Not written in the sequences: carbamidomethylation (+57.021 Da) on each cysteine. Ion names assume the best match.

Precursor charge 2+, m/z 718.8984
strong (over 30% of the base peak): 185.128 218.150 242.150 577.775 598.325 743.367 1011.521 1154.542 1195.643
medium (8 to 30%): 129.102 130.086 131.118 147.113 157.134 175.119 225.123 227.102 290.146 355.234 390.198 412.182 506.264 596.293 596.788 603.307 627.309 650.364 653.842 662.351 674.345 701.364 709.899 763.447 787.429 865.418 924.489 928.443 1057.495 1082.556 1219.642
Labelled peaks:
ion	m/z
y1-18	129.102
y1-17	130.086
y1	147.113
int. LA-28	157.134
int. LA	185.128
y2	218.150
b2-17	225.123
b2	242.150
b3	355.234
y4	390.198
y10(2+)	506.264
y12(2+)	598.325
y6	603.307
b6	650.364
y13-17(2+)	653.842
y13(2+)	662.351
y7	674.345
b7	763.447
y8	787.429
y9	924.489
y10	1011.521
y11	1082.556
y12	1195.643
b12	1219.642
Hits:
1. LQLASHLANVGDAK (99%)
Elemental formula: C62H105N19O20 | Calculated mass: 1435.7783 Da | Cleavages seen: 11 of 13 | Peptide ends: one end was not made by the enzyme | Order not shown by the fragments: N9-V10, G11-D12

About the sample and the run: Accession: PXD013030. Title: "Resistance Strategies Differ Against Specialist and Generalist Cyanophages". Digestion enzyme: trypsin. Mass spectrometer Q Exactive, fragmentation HCD.